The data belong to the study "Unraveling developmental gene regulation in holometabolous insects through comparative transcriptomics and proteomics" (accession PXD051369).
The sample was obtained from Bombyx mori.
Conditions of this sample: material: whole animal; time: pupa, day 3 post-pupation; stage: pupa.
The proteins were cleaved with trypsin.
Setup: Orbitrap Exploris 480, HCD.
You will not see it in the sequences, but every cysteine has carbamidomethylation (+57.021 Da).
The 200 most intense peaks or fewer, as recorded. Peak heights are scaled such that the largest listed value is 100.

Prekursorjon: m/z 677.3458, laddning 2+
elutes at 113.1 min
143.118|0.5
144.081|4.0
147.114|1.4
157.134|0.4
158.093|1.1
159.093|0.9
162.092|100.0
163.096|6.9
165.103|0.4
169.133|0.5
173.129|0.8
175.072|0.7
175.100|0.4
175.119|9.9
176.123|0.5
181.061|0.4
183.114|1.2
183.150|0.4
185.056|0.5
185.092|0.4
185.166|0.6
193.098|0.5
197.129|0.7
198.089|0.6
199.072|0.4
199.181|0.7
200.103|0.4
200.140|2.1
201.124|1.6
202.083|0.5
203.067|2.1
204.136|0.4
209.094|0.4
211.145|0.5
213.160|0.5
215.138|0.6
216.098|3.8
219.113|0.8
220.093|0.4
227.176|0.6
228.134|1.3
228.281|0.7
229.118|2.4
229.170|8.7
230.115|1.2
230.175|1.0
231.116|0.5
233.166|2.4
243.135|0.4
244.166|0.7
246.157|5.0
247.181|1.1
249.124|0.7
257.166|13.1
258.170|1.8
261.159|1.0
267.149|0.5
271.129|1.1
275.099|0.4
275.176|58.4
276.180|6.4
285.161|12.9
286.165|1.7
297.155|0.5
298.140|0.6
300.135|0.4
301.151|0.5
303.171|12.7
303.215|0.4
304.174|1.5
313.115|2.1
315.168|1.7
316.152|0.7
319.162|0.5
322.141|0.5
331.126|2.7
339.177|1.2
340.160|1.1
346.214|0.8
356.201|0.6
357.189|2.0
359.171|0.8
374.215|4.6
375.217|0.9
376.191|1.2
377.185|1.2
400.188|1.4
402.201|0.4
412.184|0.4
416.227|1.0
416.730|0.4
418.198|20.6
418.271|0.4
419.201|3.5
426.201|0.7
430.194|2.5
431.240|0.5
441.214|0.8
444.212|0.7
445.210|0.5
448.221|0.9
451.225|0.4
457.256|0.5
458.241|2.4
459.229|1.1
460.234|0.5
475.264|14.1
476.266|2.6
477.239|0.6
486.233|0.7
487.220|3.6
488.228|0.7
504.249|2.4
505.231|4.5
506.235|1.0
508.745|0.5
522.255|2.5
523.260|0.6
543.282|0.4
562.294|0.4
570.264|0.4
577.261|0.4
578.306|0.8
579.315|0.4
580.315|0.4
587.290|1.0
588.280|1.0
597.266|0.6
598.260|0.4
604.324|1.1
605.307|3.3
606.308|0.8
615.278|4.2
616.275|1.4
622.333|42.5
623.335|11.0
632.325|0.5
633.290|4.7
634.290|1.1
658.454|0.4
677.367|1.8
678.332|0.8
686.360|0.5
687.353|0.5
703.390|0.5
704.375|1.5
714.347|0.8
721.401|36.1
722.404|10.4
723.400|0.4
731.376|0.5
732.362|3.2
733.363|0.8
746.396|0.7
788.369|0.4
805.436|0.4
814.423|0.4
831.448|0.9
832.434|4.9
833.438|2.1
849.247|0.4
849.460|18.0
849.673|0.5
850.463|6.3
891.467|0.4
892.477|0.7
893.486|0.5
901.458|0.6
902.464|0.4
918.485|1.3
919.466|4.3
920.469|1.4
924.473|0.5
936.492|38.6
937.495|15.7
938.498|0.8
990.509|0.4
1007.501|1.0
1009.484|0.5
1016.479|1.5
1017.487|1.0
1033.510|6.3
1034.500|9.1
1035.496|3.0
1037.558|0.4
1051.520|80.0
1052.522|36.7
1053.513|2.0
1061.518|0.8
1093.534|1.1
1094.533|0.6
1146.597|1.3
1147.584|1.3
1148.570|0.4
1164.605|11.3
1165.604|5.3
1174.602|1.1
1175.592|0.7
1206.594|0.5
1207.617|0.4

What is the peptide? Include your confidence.
* (+42.01)-FLDSQVFTQAR: 0.85
* none of these: 0.15

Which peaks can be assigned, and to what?
175.119 y1, 246.157 y2, 374.215 y3, 475.264 y4, 622.333 y5, 721.401 y6, 849.460 y7, 936.492 y8, 1051.520 y9, 1164.605 y10, 303.171 b2, 418.198 b3, 505.231 b4, 633.290 b5, 732.362 b6, 158.093 y1-NH3, 357.189 y3-NH3, 457.256 y4-H2O, 458.241 y4-NH3, 604.324 y5-H2O, 605.307 y5-NH3, 703.390 y6-H2O, 704.375 y6-NH3, 831.448 y7-H2O, 832.434 y7-NH3, 416.227 y7-H2O++, 918.485 y8-H2O, 919.466 y8-NH3, 1033.510 y9-H2O, 1034.500 y9-NH3, 1146.597 y10-H2O, 1147.584 y10-NH3, 285.161 b2-H2O, 400.188 b3-H2O, 487.220 b4-H2O, 615.278 b5-H2O, 714.347 b6-H2O, 162.092 a1, 275.176 a2, 477.239 a4, 175.072 int(DS-CO), 185.056 int(DS-H2O), 198.089 int(SQ-H2O), 200.103 int(QA), 200.140 int(QV-CO), 201.124 int(LD-CO), 203.067 int(DS), 216.098 int(SQ), 228.134 int(QV), 229.118 int(LD), 230.115 int(TQ), 231.116 int(FT-H2O), 249.124 int(FT), 297.155 int(SQV-H2O), 298.140 int(LDS-H2O), 301.151 int(TQA), 313.115 int(DSQ-H2O), 315.168 int(SQV), 316.152 int(LDS), 331.126 int(DSQ), 359.171 int(FTQ-H2O), 377.185 int(FTQ), 430.194 int(DSQV), 444.212 int(LDSQ), 448.221 int(FTQA), 163.096 a1 M+1, 176.123 y1 M+1, 276.180 a2 M+1, 286.165 b2-H2O M+1, 304.174 b2 M+1, 375.217 y3 M+1, 416.730 y7-H2O++ M+1, 419.201 b3 M+1, 476.266 y4 M+1, 488.228 b4-H2O M+1, 506.235 b4 M+1, 606.308 y5-NH3 M+1, 623.335 y5 M+1, 634.290 b5 M+1, 722.404 y6 M+1, 733.363 b6 M+1, 833.438 y7-NH3 M+1, 850.463 y7 M+1, 920.469 y8-NH3 M+1, 937.495 y8 M+1, 938.498 y8 M+2, 1035.496 y9-NH3 M+1, 1052.522 y9 M+1, 1165.604 y10 M+1